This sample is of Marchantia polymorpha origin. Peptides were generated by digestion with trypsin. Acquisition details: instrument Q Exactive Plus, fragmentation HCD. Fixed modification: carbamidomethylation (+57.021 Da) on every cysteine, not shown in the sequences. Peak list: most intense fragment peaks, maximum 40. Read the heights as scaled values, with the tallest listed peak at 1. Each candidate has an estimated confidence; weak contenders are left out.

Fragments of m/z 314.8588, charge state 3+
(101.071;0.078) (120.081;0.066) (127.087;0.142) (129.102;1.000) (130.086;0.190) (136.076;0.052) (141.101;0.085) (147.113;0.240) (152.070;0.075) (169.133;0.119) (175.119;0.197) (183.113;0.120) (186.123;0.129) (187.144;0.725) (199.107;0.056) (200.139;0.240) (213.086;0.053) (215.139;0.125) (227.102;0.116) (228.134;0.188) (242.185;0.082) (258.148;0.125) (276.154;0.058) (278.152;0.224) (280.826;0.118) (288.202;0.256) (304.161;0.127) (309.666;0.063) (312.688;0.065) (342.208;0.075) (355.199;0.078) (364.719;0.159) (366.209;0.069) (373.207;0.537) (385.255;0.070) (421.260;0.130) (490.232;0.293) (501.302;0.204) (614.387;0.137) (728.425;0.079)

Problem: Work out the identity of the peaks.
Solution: [(147.113, "y1 +K"), (276.154, "y2 +E"), (373.207, "y3 +P"), (501.302, "y4 +K"), (614.387, "y5 +L"), (728.425, "y6 +N"), (364.719, "y6^2"), (421.260, "y7^2 +L"), (215.139, "b2 +TL"), (129.102, "y1-H2O"), (130.086, "y1-NH3"), (355.199, "y3-H2O"), (187.144, "a2"), (199.107, "int(PE-CO)"), (200.139, "int(LN-CO)"), (227.102, "int(PE)"), (228.134, "int(LN)"), (242.185, "int(LK)")]

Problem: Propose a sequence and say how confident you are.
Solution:
1. TLNLKPEK, 99%